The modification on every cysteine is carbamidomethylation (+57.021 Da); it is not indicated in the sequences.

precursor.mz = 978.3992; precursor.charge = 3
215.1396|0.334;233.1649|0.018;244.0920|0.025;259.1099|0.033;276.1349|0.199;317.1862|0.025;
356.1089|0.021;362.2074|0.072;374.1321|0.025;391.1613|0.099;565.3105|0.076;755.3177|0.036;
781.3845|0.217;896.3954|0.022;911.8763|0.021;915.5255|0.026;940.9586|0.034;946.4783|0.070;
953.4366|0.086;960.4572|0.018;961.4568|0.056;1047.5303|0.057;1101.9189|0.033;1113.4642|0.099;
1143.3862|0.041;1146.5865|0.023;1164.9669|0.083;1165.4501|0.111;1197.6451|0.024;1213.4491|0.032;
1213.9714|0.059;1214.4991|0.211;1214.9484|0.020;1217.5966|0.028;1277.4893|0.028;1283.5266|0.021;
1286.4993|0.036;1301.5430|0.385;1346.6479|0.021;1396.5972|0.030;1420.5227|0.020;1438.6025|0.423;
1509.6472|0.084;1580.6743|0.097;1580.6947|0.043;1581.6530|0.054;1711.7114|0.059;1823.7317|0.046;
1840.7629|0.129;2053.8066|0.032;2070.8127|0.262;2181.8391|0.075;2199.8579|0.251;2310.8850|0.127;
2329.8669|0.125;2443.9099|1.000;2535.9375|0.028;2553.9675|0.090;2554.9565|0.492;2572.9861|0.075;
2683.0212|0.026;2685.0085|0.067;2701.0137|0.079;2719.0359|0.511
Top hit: TLFQDEEDDEMAAHSTCGDSEYNLR
Estimated probability: 0.99
Calculated monoisotopic mass: 2932.1763 Da
Mass error: -0.2 ppm
Share of listed intensity explained: 83%
Organism: Danio rerio
Measured neutral mass: 2932.176 Da
Stretches of unproven order: T1-L2, G18-D19, S20-E21, Y22-R25
Peak identities:
215.1396|0.334 b2;233.1649|0.018 n/a;244.0920|0.025 internal QD;259.1099|0.033 n/a;276.1349|0.199 internal FQ;317.1862|0.025 n/a;
356.1089|0.021 n/a;362.2074|0.072 b3;374.1321|0.025 n/a;391.1613|0.099 internal FQD;565.3105|0.076 y4;755.3177|0.036 y13++;
781.3845|0.217 y6;896.3954|0.022 n/a;911.8763|0.021 y16-H2O++;915.5255|0.026 n/a;940.9586|0.034 n/a;946.4783|0.070 n/a;
953.4366|0.086 y8;960.4572|0.018 n/a;961.4568|0.056 n/a;1047.5303|0.057 n/a;1101.9189|0.033 n/a;1113.4642|0.099 y9;
1143.3862|0.041 n/a;1146.5865|0.023 n/a;1164.9669|0.083 y20++;1165.4501|0.111 n/a;1197.6451|0.024 n/a;1213.4491|0.032 y21-H2O++;
1213.9714|0.059 y21-NH3++;1214.4991|0.211 y10;1214.9484|0.020 n/a;1217.5966|0.028 n/a;1277.4893|0.028 y22-H2O++;1283.5266|0.021 y11-H2O;
1286.4993|0.036 y22++;1301.5430|0.385 y11;1346.6479|0.021 n/a;1396.5972|0.030 n/a;1420.5227|0.020 n/a;1438.6025|0.423 y12;
1509.6472|0.084 y13;1580.6743|0.097 y14;1580.6947|0.043 n/a;1581.6530|0.054 n/a;1711.7114|0.059 y15;1823.7317|0.046 y16-NH3;
1840.7629|0.129 y16;2053.8066|0.032 y18-NH3;2070.8127|0.262 y18;2181.8391|0.075 y19-H2O;2199.8579|0.251 y19;2310.8850|0.127 y20-H2O;
2329.8669|0.125 n/a;2443.9099|1.000 y21;2535.9375|0.028 n/a;2553.9675|0.090 y22-H2O;2554.9565|0.492 y22-NH3;2572.9861|0.075 n/a;
2683.0212|0.026 n/a;2685.0085|0.067 n/a;2701.0137|0.079 y23-H2O;2719.0359|0.511 y23

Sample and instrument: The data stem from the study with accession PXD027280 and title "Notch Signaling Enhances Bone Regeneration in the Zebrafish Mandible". Source organism: Danio rerio. Experimental condition: material: regenerating mandible tissue. Enzyme used for proteolysis: trypsin. Acquisition was done on Q Exactive HF. The peak lists were processed by MaxQuant, which moves fragments of known charge to their 1+ m/z.